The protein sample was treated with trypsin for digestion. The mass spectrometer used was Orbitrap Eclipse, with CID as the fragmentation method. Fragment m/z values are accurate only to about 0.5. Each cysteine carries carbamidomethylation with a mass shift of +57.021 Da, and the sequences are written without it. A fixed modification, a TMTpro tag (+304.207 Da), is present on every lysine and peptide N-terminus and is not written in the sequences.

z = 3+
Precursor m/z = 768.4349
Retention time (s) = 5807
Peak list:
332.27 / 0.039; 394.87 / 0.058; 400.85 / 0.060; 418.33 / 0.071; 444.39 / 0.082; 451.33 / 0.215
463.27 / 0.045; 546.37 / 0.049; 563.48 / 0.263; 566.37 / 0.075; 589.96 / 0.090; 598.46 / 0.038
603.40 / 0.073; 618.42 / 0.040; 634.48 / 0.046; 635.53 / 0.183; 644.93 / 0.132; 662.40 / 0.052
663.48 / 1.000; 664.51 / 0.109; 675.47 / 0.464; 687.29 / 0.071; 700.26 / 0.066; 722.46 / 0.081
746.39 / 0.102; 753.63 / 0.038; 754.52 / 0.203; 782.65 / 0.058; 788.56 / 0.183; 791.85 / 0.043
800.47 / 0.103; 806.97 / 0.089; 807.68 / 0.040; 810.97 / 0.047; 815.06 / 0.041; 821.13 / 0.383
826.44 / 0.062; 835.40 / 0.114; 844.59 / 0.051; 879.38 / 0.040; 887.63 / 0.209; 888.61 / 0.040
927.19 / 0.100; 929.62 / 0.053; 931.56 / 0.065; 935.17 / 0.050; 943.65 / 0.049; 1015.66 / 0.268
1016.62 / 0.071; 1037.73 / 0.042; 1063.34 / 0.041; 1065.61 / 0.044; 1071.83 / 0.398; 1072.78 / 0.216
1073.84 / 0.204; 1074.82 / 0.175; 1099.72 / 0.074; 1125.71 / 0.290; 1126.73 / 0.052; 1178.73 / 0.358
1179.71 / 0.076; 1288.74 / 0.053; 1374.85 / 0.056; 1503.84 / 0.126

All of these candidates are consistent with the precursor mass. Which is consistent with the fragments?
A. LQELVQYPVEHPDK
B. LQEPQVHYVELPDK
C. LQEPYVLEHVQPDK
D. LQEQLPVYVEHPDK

A
Count of matched b and y ions: 25 for A, 13 for B, 15 for C and 17 for D.

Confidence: 99%
Assigned peaks: 451.33: y1 | 566.37: y2 | 663.48: y3 | 332.27: y3++ | 800.47: y4 | 400.85: y4++ | 929.62: y5 | 1125.71: y7 | 563.48: y7++ | 1288.74: y8 | 644.93: y8++ | 815.06: y11++ | 943.65: y13++ | 418.33: b1 | 546.37: b2 | 675.47: b3 | 788.56: b4 | 887.63: b5 | 444.39: b5++ | 1015.66: b6 | 1178.73: b7 | 589.96: b7++ | 1374.85: b9 | 1503.84: b10 | 821.13: b11++ | 927.19: b13++ | 664.51: y3 isotope | 888.61: b5 isotope | 1016.62: b6 isotope | 1126.73: y7 isotope | 1179.71: b7 isotope